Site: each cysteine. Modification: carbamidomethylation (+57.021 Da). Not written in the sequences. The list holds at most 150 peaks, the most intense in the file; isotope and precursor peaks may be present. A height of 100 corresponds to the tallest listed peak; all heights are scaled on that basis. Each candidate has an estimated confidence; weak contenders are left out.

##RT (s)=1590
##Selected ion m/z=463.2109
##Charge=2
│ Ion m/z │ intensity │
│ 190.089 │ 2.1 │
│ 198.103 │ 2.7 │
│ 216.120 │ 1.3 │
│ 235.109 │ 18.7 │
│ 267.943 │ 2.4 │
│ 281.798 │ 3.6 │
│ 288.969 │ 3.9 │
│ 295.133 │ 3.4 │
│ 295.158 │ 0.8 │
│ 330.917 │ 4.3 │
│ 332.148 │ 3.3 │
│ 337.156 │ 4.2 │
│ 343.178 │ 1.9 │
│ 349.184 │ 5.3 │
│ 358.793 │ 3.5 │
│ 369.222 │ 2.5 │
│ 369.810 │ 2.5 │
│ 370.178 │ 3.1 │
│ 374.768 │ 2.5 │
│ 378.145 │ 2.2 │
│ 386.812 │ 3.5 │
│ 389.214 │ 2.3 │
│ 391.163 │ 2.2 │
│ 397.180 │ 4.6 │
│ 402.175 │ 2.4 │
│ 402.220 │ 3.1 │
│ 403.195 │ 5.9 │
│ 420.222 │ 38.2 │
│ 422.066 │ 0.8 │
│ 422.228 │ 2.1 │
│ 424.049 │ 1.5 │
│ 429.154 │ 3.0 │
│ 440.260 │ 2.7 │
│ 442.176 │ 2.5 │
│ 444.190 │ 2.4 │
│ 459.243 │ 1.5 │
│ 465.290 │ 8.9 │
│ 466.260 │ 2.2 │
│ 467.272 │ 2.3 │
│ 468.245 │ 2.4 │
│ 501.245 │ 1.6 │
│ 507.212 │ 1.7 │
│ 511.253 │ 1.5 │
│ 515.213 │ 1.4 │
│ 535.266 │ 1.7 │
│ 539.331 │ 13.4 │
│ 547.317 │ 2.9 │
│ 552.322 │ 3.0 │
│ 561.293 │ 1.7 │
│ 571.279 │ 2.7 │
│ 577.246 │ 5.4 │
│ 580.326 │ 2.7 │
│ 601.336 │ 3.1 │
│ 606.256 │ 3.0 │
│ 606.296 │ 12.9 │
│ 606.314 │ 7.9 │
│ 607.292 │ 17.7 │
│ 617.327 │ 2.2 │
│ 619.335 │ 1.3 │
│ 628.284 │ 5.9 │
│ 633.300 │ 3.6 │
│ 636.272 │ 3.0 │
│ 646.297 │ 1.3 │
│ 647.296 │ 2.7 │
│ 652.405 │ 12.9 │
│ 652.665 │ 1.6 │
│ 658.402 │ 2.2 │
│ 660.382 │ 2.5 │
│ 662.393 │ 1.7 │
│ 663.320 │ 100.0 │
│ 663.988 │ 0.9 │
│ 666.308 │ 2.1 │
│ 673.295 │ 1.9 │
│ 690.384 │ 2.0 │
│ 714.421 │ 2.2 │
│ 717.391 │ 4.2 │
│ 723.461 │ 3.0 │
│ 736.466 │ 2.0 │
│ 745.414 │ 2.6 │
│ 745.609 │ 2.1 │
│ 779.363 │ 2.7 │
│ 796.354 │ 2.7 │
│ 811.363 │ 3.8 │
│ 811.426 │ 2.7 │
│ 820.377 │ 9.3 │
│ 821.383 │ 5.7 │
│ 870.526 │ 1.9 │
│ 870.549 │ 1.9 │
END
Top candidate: DFGWASSR (confident)
Molecular formula: C41H56N12O13
Bonds covered: 4 of 7
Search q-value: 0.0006
From protein: Membrane alanine aminopeptidase (CCNA_01202, A0A0H3C5Y0)
Organism: Caulobacter vibrioides
Precursor neutral mass: 924.407 Da
Order taken from the database: D1-F2, S6-R8
Peak assignments: 235.11 a2 | 349.18 y3 | 397.18 y7-NH3++ | 402.18 int. GWAS | 403.20 y4-NH3 | 420.22 y4 | 577.25 b5 | 606.30 y5 | 646.30 y6-NH3 | 663.32 y6

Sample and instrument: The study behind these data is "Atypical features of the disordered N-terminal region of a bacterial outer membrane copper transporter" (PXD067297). The sample material stems from Caulobacter vibrioides NA1000. Sample details: strain: NA1000; medium: PYE. Proteins were subjected to digestion with trypsin. Source instrument: timsTOF Pro.